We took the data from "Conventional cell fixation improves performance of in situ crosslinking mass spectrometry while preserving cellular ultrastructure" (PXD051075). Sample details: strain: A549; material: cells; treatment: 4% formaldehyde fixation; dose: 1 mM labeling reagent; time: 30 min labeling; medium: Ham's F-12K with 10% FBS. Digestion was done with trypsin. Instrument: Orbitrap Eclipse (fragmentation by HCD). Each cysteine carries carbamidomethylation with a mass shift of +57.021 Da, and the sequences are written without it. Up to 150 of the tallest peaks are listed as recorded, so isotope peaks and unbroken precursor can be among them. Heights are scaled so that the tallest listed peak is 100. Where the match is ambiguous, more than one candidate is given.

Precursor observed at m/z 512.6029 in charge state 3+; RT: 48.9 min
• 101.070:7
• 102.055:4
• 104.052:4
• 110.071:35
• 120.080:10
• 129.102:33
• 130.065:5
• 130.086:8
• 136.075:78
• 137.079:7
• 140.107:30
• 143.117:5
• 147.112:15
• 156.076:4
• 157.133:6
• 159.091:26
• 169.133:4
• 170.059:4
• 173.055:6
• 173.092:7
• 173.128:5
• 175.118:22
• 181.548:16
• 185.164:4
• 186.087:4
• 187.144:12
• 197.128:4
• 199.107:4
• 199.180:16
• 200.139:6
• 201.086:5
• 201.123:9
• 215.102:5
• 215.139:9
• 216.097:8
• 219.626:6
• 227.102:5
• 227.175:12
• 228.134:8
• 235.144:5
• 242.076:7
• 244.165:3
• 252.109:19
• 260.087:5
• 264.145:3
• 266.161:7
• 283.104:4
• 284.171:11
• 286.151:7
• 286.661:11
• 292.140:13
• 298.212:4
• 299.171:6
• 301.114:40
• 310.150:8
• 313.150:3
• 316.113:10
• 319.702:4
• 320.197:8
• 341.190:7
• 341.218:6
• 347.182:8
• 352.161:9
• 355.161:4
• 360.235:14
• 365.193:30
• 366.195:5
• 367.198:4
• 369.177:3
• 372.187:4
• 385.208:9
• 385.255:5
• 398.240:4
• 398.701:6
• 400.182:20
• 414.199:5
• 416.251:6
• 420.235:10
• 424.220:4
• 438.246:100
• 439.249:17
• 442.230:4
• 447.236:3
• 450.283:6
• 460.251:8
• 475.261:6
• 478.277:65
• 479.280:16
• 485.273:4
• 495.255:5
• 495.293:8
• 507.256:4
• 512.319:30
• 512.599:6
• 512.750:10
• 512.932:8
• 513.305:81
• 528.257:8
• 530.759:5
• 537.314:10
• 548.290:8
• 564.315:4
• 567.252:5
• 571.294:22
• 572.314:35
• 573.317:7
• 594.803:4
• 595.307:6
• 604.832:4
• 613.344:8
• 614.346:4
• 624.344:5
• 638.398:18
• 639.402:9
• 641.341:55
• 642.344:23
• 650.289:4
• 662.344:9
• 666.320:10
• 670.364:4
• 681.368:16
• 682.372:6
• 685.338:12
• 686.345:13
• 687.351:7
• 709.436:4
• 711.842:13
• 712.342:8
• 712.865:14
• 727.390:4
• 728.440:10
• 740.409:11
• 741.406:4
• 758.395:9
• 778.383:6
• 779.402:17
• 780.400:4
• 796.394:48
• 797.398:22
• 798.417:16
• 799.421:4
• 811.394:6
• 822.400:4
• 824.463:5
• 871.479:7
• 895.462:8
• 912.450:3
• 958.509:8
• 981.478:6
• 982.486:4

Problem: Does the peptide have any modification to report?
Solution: Yes, deamidation on N7.

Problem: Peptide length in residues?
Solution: 14 residues.

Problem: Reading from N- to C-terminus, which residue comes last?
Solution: That is lysine (K).

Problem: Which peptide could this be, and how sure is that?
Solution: {"HNIIYVN[+0.9840]GSVPGHK": "99%"}

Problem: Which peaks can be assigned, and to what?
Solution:
- 438.246: y4
- 136.075: Y immonium
- 478.277: b4
- 641.341: b5
- 796.394: y8
- 110.071: H immonium
- 129.102: y1-18
- 365.193: b3
- 642.344: b5 iso1
- 797.398: y8 iso1
- 252.109: b2
- 439.249: y4 iso1
- 681.368: y7
- 479.280: b4 iso1
- 199.180: internal-II-28
- 147.112: y1
- 686.345: b13-18^2
- 292.140: internal-PGH
- 227.175: internal-II
- 740.409: b6
- 284.171: y2
- 420.235: y4-18
- 537.314: y5
- 613.344: a5
- 228.134: internal-NI
- 130.086: y1-17
- 347.182: b3-18
- 512.932: prec^3 iso1
- 895.462: y9
- 266.161: y2-18
- 242.076: internal-N[+0.9840]GS-18
- 341.190: y3
- 137.079: Y immonium iso1
- 341.218: internal-NII
- 682.372: y7 iso1
- 398.701: y8^2
- 450.283: a4
- 778.383: y8-18
- 200.139: internal-NI-28
- 512.599: prec^3
- 219.626: y4^2
- 981.478: b9-18
- 173.055: internal-N[+0.9840]G
- 260.087: internal-N[+0.9840]GS
- 215.102: internal-VN[+0.9840]
- 366.195: b3 iso1
- 624.344: y6
- 614.346: a5 iso1
- 197.128: internal-VP
- 741.406: b6 iso1
- 169.133: internal-VP-28
- 982.486: b9-18 iso1
- 912.450: b8